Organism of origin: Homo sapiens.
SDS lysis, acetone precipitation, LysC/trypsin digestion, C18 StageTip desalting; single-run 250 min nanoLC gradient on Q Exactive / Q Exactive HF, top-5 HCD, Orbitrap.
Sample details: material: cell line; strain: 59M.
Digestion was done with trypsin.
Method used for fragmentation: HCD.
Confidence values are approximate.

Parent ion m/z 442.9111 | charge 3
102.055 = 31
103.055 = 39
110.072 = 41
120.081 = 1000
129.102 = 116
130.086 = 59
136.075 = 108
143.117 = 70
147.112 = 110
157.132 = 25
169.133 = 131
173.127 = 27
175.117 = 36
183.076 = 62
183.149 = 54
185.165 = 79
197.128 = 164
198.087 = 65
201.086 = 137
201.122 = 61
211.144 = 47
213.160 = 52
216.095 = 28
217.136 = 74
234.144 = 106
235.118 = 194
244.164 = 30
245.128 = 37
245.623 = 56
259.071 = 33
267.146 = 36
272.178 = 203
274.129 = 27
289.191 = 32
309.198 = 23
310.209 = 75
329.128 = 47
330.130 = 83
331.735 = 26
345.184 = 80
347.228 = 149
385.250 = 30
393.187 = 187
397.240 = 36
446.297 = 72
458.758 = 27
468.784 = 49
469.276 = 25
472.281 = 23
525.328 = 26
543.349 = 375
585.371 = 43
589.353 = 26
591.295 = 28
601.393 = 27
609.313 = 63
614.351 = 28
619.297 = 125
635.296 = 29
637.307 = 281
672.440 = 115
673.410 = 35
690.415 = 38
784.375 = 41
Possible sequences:
1. HPTGPFFPVLSK, 0.99
Modified residues: none | Formula: C65H95N15O15 | Precursor error: -1.3 ppm | Explained intensity: 69% | Source protein: G patch domain-containing protein 8 (GPATCH8, Q9UKJ3) | Position in protein: 532-543 | Species: Homo sapiens | Precursor neutral mass: 1325.711 Da | Stretches of unproven order: H1-P2, T3-G4
Fragment assignments: 110.072 H immonium; 120.081 F immonium; 129.102 y1-H2O; 130.086 y1-NH3; 147.112 y1; 169.133 internal PV-CO; 173.127 internal LS-CO; 185.165 internal VL-CO; 197.128 internal PV; 201.122 internal LS; 213.160 internal VL; 234.144 y2; 235.118 b2; 245.128 internal PF; 245.623 b5^2; 272.178 y5^2; 310.209 internal PVL; 347.228 y3; 393.187 b4; 446.297 y4; 543.349 y5; 609.313 a6; 619.297 b6-H2O; 637.307 b6; 690.415 y6; 784.375 b7